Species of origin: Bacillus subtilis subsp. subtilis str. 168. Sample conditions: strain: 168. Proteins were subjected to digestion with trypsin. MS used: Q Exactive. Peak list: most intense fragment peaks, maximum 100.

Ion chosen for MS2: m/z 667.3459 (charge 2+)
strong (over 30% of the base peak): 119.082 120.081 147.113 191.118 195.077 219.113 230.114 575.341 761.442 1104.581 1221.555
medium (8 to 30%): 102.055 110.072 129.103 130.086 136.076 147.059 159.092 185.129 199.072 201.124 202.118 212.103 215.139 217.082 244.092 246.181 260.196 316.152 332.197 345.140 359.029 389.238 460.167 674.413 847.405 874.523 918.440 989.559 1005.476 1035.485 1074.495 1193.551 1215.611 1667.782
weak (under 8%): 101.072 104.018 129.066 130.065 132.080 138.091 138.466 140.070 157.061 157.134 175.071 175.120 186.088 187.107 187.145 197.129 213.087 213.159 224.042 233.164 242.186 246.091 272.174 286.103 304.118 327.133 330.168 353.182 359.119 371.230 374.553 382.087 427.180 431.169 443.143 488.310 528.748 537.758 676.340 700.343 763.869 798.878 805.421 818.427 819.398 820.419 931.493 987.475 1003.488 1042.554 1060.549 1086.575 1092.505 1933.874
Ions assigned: y1 +K (147.11), y2 +L (260.20), y3 +E (389.24), y4 +V (488.31), y5 +S (575.34), y6 +V (674.41), y7 +S (761.44), y8 +L (874.52), y9 +D (989.56), y10 +D (1104.58), b2 +TQ (230.11), b3 +D (345.14), b4 +D (460.17), b10 (1074.50), y1-H2O (129.10), y1-NH3 (130.09), y2-H2O (242.19), y3-H2O (371.23), y10-H2O (1086.58), y11-NH3 (1215.61), b2-H2O (212.10), b2-NH3 (213.09), b3-H2O (327.13), b4-NH3 (443.14), a2 (202.12), int. DLS (316.15), int. QDD (359.12), imm. Q (101.07), imm. E (102.06)
Possible identities:
#1 TQDDLSVSVELK, high
Modifications: none | Formula: C56H96N14O23 | Theoretical neutral mass: 1332.6773 Da | Precursor error: -0.0 ppm | Matched intensity: 42% | Bonds covered: 10 of 11 | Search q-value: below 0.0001 | Taxon: Bacillus subtilis | Neutral mass: 1332.677 Da | Residues whose order the peaks leave open: T1-Q2